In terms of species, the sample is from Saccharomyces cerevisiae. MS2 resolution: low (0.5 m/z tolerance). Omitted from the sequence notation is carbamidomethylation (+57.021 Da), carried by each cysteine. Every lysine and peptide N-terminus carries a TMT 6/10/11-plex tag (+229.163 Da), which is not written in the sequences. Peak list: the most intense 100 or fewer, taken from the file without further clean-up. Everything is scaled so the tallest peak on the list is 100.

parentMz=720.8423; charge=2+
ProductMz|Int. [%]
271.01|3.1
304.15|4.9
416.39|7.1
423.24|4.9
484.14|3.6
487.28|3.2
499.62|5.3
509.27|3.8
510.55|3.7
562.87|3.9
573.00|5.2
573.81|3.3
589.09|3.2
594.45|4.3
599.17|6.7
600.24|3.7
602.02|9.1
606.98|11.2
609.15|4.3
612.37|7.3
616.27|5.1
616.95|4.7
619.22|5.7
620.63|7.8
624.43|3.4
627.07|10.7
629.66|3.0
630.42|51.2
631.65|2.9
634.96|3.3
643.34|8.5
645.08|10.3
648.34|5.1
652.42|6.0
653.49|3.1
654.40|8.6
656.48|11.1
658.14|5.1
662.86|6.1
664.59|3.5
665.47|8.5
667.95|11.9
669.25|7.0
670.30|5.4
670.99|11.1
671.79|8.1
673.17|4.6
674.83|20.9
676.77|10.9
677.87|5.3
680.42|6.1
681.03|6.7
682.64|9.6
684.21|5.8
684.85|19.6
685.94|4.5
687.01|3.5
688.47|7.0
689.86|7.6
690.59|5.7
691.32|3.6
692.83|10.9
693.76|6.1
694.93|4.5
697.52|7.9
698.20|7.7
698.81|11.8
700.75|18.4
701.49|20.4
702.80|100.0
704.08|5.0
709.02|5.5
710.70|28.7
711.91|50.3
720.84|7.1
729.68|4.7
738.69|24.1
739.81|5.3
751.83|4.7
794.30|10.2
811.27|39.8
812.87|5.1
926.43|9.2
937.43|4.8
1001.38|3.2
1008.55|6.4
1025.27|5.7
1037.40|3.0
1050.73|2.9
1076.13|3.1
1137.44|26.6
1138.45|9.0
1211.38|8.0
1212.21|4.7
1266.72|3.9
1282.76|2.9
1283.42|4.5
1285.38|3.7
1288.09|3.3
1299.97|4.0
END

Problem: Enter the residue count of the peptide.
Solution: It contains 9 residues.

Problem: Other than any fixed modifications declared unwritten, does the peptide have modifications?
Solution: No.

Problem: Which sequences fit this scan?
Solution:
1. WVDCFAEER: 99%

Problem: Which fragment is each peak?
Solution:
m/z 304.15: y2
m/z 416.39: b1
m/z 612.37: b3-H2O
m/z 630.42: b3
m/z 711.91: p-H2O 2+
m/z 794.30: y6-NH3
m/z 811.27: y6
m/z 926.43: y7
m/z 937.43: b5
m/z 1137.44: b7
m/z 1138.45: b7 M+1